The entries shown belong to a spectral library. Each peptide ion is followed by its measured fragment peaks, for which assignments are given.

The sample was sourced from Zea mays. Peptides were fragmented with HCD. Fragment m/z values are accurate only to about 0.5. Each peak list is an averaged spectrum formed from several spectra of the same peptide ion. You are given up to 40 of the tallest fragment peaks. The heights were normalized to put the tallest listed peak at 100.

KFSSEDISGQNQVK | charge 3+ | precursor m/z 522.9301
129.53	35	?
130.35	6	?
147.10	24	y1
175.22	7	?
186.12	7	?
201.17	7	?
235.15	8	?
243.19	8	?
246.22	9	y2
260.19	6	?
261.16	6	?
263.18	11	?
264.13	7	?
276.25	8	b2
357.27	6	y3-NH3
363.32	6	b3
372.27	6	?
408.36	6	?
419.31	8	?
488.38	21	y4
498.34	7	?
505.29	8	?
506.40	6	?
515.32	6	?
579.38	13	b5
580.41	6	b5 isotope
599.41	9	y5-NH3
616.45	8	y5
656.43	10	y6-NH3
673.49	50	y6
674.47	10	y6 isotope
676.41	10	b6-H2O
694.41	100	b6
695.43	21	b6 isotope
742.58	6	?
743.47	11	y7-NH3
760.52	79	y7
761.50	17	y7 isotope
779.53	7	?
807.51	21	b7
ID confidence: 99%

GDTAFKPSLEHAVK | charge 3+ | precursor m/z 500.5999
128.97	32	?
129.61	95	?
136.08	12	?
145.10	21	a2
147.17	13	y1
173.12	19	b2
209.16	8	?
227.93	10	y4++
246.23	6	?
255.16	5	?
256.17	12	b3-H2O
274.19	9	b3
276.20	20	?
299.18	7	?
317.31	8	y3
327.20	7	b4-H2O
338.22	5	?
427.38	5	?
437.40	11	y4-NH3 or y12-H2O+++
440.92	21	y8++
443.39	5	y12+++
454.37	16	y4
455.57	5	?
475.72	5	?
504.97	15	y9++
506.39	8	?
564.39	10	?
578.53	8	y10++
583.46	14	y5
614.05	13	y11++
635.40	21	?
664.60	9	y12++
696.53	6	y6
734.49	19	?
735.46	5	?
783.55	13	y7
862.56	10	y8-H2O
880.62	100	y8
881.58	30	y8 isotope
1008.65	5	y9
ID confidence: 99%